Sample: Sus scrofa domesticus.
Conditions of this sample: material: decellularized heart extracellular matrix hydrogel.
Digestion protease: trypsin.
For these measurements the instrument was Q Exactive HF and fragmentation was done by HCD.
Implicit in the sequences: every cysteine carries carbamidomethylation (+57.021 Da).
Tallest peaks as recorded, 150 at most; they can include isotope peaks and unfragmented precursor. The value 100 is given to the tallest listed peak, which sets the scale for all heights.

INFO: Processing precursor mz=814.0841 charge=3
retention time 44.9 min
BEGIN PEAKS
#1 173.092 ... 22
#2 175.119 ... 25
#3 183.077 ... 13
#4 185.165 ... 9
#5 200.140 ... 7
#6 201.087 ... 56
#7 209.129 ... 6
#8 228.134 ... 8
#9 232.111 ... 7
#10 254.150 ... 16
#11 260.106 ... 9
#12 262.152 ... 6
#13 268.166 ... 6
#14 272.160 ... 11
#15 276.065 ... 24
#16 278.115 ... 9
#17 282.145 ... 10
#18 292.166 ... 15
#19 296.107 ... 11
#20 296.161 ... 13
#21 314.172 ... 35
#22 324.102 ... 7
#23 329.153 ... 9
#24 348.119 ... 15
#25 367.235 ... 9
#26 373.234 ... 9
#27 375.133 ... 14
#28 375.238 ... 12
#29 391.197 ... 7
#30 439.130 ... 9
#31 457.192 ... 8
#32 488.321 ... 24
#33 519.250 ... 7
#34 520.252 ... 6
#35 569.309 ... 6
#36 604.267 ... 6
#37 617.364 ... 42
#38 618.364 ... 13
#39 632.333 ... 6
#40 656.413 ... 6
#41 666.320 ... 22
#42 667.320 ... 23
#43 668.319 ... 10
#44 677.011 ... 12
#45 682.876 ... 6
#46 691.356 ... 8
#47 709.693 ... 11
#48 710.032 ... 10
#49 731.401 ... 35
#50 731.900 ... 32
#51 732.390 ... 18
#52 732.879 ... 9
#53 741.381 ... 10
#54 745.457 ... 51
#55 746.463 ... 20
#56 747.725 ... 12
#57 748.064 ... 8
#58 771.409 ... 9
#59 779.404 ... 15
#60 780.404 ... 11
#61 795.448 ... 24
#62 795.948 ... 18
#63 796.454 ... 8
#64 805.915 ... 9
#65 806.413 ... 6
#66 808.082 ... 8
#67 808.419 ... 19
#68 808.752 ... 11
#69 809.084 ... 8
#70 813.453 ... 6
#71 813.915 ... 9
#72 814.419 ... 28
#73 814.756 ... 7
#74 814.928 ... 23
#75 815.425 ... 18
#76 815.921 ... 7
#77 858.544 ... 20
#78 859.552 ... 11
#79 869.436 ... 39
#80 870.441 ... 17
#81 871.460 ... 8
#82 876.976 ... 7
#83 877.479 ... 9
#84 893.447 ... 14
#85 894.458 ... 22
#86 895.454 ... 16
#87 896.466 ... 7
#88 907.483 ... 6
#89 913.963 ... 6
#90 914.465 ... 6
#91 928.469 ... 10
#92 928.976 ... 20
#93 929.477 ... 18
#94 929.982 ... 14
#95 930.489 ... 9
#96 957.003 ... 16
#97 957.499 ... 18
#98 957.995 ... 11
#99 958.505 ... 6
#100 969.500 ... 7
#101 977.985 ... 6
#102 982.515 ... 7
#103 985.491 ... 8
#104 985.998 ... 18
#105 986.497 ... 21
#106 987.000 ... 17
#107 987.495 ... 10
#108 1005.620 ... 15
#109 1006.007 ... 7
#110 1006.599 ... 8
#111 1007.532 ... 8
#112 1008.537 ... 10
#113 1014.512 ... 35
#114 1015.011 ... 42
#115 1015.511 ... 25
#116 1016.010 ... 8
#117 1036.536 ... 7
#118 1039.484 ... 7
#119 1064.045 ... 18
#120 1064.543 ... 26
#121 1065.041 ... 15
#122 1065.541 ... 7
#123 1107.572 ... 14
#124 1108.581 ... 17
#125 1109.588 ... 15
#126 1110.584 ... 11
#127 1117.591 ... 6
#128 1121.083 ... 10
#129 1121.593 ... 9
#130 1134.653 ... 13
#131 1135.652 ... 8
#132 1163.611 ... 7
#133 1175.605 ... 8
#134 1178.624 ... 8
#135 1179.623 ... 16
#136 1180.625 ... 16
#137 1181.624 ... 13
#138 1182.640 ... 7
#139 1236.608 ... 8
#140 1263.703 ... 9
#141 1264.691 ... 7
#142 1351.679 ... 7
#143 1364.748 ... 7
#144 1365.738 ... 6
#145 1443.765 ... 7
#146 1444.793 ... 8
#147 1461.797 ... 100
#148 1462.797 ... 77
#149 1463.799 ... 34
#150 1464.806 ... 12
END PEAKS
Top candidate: EALVDCYKPTEEFIKELLSR (0.99)
PTMs: only the fixed ones; Calculated monoisotopic mass: 2439.2356 Da; Error: -2.1 ppm; Bond coverage: 18 of 19; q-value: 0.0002; Protein match: Protein phosphatase 1 regulatory subunit 14 (PPP1R14C, A0A5G2RL03); Location: 131-150; Species: Sus scrofa; Residues the ladder does not order: E1-A2
Peak labels:
175.119,y1
262.152,y2
375.238,y3
488.321,y4
617.364,y5
745.457,y6
373.234,y6 2+
858.544,y7
1005.620,y8
1134.653,y9
1263.703,y10
1364.748,y11
682.876,y11 2+
1461.797,y12
731.401,y12 2+
795.448,y13 2+
876.976,y14 2+
957.003,y15 2+
1014.512,y16 2+
1064.045,y17 2+
201.087,b2
314.172,b3
1006.007,y16-NH3 2+
183.077,b2-H2O
296.161,b3-H2O
173.092,a2
808.082,precursor-H2O 3+
808.419,precursor-NH3 3+
276.065,internal DC
292.166,internal YK
296.107,internal CY-CO
324.102,internal CY
375.133,internal VDC
439.130,internal DCY
457.192,internal PTEE
604.267,internal PTEEF
618.364,y5 isotope
731.900,y12 2+ isotope
746.463,y6 isotope
795.948,y13 2+ isotope
796.454,y13 2+ 2nd isotope
808.752,precursor-NH3 3+ isotope
809.084,precursor-NH3 3+ 2nd isotope
859.552,y7 isotope
877.479,y14 2+ isotope
957.499,y15 2+ isotope
957.995,y15 2+ 2nd isotope
958.505,y15 2+ 3rd isotope
1015.011,y16 2+ isotope
1015.511,y16 2+ 2nd isotope
1016.010,y16 2+ 3rd isotope
1064.543,y17 2+ isotope
1065.041,y17 2+ 2nd isotope
1065.541,y17 2+ 3rd isotope
1135.652,y9 isotope
1462.797,y12 isotope
1463.799,y12 2nd isotope
1464.806,y12 3rd isotope